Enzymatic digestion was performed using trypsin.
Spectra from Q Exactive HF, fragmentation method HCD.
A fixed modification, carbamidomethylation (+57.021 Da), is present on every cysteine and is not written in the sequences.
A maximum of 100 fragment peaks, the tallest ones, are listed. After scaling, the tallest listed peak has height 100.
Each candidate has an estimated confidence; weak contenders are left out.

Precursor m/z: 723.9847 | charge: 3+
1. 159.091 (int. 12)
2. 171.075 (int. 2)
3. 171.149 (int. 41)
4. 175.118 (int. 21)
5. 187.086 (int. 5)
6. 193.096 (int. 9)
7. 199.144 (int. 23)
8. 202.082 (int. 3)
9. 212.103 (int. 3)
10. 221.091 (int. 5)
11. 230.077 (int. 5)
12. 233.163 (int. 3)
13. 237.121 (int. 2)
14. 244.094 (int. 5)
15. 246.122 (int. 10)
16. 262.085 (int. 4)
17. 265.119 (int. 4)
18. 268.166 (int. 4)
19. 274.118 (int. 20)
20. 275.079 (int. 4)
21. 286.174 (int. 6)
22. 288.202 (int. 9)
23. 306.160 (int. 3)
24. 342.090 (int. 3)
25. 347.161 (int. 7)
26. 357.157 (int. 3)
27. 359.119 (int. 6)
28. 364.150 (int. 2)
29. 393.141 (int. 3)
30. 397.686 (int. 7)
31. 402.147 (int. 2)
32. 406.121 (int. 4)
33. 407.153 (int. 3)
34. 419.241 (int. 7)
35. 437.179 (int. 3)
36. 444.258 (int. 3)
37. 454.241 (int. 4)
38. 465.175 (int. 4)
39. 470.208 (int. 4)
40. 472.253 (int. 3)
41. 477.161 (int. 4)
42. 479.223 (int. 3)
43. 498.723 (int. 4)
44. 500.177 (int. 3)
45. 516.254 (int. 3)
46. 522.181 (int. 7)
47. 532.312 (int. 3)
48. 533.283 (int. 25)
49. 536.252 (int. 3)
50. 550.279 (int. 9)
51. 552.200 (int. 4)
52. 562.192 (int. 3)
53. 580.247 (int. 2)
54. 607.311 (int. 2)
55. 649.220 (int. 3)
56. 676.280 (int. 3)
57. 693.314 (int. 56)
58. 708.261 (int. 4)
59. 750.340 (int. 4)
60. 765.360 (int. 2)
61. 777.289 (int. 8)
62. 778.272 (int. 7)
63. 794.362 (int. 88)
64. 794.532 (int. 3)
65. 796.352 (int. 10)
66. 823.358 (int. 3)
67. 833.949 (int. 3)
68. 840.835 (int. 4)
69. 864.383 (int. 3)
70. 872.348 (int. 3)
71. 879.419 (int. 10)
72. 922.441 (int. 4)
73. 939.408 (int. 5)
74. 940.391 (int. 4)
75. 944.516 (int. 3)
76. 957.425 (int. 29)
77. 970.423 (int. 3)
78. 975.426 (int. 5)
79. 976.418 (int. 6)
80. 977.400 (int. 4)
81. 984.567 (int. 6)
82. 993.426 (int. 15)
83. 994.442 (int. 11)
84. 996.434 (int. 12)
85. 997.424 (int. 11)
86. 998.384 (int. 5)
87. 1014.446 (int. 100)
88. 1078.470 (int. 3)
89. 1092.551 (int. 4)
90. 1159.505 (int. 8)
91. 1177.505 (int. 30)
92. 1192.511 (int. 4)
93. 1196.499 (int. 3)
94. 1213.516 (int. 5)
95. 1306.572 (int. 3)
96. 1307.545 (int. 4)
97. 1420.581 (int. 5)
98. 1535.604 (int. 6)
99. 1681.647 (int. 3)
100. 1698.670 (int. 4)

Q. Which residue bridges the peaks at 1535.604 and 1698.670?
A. Subtraction gives 163.066, which matches the residue mass of tyrosine (Y) (163.063).

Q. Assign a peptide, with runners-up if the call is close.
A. VVSWYDNEYGYTCNMLR, 99%

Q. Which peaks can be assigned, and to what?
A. y(1) at 175.118 | y(2) at 288.202 | y(3) at 419.241 | y(4) at 533.283 | y(5) at 693.314 | y(5)^2 at 347.161 | y(6) at 794.362 | y(6)^2 at 397.686 | y(7) at 957.425 | y(8) at 1014.446 | y(9) at 1177.505 | y(11) at 1420.581 | y(12) at 1535.604 | y(13) at 1698.670 | b(2) at 199.144 | b(3) at 286.174 | b(4) at 472.253 | b(6) at 750.340 | b(7) at 864.383 | b(8) at 993.426 | b(10) at 1213.516 | y(4)-17 at 516.254 | y(5)-17 at 676.280 | y(7)-18 at 939.408 | y(7)-17 at 940.391 | y(7)-18^2 at 470.208 | y(8)-18 at 996.434 | y(8)-17 at 997.424 | y(8)-18^2 at 498.723 | y(9)-18 at 1159.505 | y(9)-18^2 at 580.247 | y(13)-17 at 1681.647 | y(13)-18^2 at 840.835 | y(15)-18^2 at 977.400 | b(3)-18 at 268.166 | b(4)-18 at 454.241 | b(8)-18 at 975.426 | b(10)-17 at 1196.499 | a(2) at 171.149 | a(4) at 444.258 | internal YG-28 at 193.096 | internal DN-28 at 202.082 | internal YG at 221.091 | internal DN at 230.077 | internal YT-28 at 237.121 | internal NE at 244.094 | internal SW-28 at 246.122 | internal TC at 262.085 | internal YT at 265.119 | internal SW at 274.118 | internal CN at 275.079 | internal DNE at 359.119 | internal YDN at 393.141 | internal CNM at 406.121 | internal NEY at 407.153 | internal SWY at 437.179 | internal WYD at 465.175 | internal YDNE at 522.181 | internal VSWY at 536.252 | imm(W) at 159.091

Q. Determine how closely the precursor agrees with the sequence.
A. The m/z calculates to 723.9838, so the error is +1.2 ppm.